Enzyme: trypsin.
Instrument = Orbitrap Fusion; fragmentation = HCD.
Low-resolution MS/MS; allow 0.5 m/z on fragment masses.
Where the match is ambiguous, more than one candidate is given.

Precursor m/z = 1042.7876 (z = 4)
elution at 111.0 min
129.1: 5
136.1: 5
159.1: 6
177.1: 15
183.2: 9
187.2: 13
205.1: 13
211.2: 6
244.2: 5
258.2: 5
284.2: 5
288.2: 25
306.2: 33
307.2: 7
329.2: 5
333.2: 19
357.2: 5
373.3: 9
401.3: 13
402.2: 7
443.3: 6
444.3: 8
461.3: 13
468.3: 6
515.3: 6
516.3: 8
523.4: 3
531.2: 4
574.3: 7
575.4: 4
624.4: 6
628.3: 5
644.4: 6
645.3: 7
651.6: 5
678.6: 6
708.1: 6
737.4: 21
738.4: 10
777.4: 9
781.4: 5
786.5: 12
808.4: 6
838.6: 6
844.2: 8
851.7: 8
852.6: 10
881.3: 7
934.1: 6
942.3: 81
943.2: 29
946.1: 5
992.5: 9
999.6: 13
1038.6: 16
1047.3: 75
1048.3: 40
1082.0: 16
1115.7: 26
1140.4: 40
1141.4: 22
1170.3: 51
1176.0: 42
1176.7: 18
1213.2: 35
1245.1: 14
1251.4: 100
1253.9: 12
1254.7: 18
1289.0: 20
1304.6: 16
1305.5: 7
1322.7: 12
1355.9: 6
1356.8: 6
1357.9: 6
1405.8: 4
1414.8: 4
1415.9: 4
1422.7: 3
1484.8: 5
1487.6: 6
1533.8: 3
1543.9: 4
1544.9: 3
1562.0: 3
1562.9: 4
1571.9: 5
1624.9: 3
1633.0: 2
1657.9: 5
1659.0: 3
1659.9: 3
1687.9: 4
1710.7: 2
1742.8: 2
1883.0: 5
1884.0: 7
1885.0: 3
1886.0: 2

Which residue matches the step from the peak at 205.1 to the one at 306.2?
Observed difference: 101.1. Matching residue: threonine (T). Residue mass: 101.0.

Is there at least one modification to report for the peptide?
No, none.

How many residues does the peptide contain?
Its length is 37 residues.

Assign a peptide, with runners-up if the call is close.
GFTINEYTIRPLGVTGVAGEPLPVDSEKDIFDYIQWK [0.99]

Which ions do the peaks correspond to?
y1-H2O 129.1 | Imm-Y 136.1 | Imm-W 159.1 | a2 177.1 | b2-H2O 187.2 | b2 205.1 | b3-H2O 288.2 | b3 306.2 | y2 333.2 | b4-H2O 401.3 | y3-H2O 443.3 | y3-NH3 444.3 | y3 461.3 | b5-H2O 515.3 | b5-NH3 516.3 | y4 574.3 | b6-H2O 644.4 | b6-NH3 645.3 | y10^2 678.6 | y5 737.4 | y5 iso1 738.4 | b14^2 781.4 | y12^2 786.5 | b7-NH3 808.4 | y6 852.6 | y15^2 942.3 | y7 999.6 | y17^2 1047.3 | y29^3 1082.0 | y30^3 1115.7 | y19^2 1140.4 | y20^2 1176.0 | y22^2 1253.9 | y23^2 1304.6 | y10 1355.9 | y10 iso1 1356.8 | b12 1405.8 | y11 1484.8 | y27^2 1487.6 | b14-H2O 1543.9 | b14 1562.0 | b14 iso1 1562.9 | y12 1571.9 | y15 1883.0 | y15 iso1 1884.0

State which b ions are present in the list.
b2, b3, b12 and b14.